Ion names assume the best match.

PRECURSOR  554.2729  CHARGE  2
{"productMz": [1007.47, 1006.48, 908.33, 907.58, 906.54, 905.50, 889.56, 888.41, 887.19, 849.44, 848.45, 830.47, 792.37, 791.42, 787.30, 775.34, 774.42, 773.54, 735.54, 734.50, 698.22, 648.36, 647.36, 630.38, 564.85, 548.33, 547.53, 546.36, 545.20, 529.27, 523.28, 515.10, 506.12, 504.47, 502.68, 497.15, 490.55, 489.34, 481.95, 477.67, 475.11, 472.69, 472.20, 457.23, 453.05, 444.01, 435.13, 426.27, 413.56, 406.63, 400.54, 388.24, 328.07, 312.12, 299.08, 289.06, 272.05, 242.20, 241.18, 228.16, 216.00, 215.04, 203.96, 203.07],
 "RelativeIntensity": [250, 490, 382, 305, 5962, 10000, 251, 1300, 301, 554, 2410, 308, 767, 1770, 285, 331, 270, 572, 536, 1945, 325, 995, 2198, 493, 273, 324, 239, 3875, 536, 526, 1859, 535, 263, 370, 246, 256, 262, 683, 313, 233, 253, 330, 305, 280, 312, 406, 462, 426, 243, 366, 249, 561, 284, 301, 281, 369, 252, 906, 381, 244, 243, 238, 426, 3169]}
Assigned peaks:
  203.07 b2
  242.20 b3-H2O
  299.08 b4-H2O
  388.24 y3
  489.34 y4
  529.27 y5-NH3
  546.36 y5
  547.53 y5+i
  630.38 y6-NH3
  647.36 y6
  648.36 y6+i
  734.50 y7
  735.54 y7+i
  791.42 y8
  792.37 y8+i
  830.47 y9-H2O
  848.45 y9
  849.44 y9+i
  888.41 y10-NH3
  889.56 y10-NH3+i
  905.50 y10
  906.54 y10+i
  1006.48 y11
  1007.47 y11+i
Top candidate: TTGGGSTGTVRN
Reliability: 99%
Chemical formula: C42H74N16O19 | Calculated mass: 1106.5316 Da | Precursor mass error: -0.3 ppm | Backbone bonds with an ion: 9 of 11 | Measured neutral mass: 1106.531 Da | Peptide ends: one end was not made by the enzyme | Order not shown by the fragments: V10-N12

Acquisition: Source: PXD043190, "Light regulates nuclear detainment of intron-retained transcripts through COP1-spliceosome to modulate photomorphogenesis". This one is from Arabidopsis thaliana. Sample conditions: genotype: DCS5 overexpression (YFP tag); treatment: immunoprecipitation bait DCS5 (YFP tag). Protease used: trypsin. Instrument: Orbitrap Fusion; fragmentation: HCD. Expect fragment mass errors of up to 0.5 m/z.